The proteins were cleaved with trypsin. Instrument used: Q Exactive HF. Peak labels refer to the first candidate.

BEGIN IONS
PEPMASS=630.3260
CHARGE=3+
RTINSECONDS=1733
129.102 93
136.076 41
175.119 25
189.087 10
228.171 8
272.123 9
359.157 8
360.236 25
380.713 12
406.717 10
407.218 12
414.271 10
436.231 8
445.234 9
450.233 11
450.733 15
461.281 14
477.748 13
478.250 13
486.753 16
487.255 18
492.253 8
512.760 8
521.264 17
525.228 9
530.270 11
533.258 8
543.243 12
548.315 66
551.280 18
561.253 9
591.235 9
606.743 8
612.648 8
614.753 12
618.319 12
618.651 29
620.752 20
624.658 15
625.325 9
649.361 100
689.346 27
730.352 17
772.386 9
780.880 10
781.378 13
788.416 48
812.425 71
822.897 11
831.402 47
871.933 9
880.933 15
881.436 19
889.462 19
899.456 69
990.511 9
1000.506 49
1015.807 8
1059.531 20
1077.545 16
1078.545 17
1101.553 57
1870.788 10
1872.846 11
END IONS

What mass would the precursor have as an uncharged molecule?
Neutral mass = 3 × (m/z − 1.00728) = 1887.956 Da.

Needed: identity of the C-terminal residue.
That is arginine (R).

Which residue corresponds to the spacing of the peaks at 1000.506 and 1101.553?
The peaks are 101.047 apart, matching threonine (T) with residue mass 101.048.

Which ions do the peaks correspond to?
136.076  immonium Y
175.119  y1
189.087  int. TS
228.171  b2
272.123  int. DGV
359.157  int. SDGV
360.236  y3
406.717  y7 2+
436.231  b9-H2O 2+
445.234  b9 2+
450.233  y8 2+
461.281  y4
486.753  b10-H2O 2+
487.255  b10-H2O 2+ isotope
530.270  b11-H2O 2+
548.315  y5
551.280  y10 2+
649.361  y6
689.346  b7
730.352  y14 2+
780.880  y15 2+
781.378  y15 2+ isotope
788.416  b8
812.425  y7
822.897  y16-NH3 2+
831.402  y16 2+
871.933  y17-H2O 2+
880.933  y17 2+
881.436  y17 2+ isotope
889.462  b9
899.456  y8
990.511  b10
1000.506  y9
1059.531  b11-H2O
1077.545  b11
1078.545  b11 isotope
1101.553  y10

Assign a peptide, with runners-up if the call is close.
1) KVTTSDGVTTSYTSTGKR (secure)

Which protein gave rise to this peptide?
Multimodular transpeptidase-transglycosylase (mrcA, A0A0G9FBS7, Lactiplantibacillus plantarum), residues 517 to 534; the same sequence is also encoded elsewhere (other genes: 2).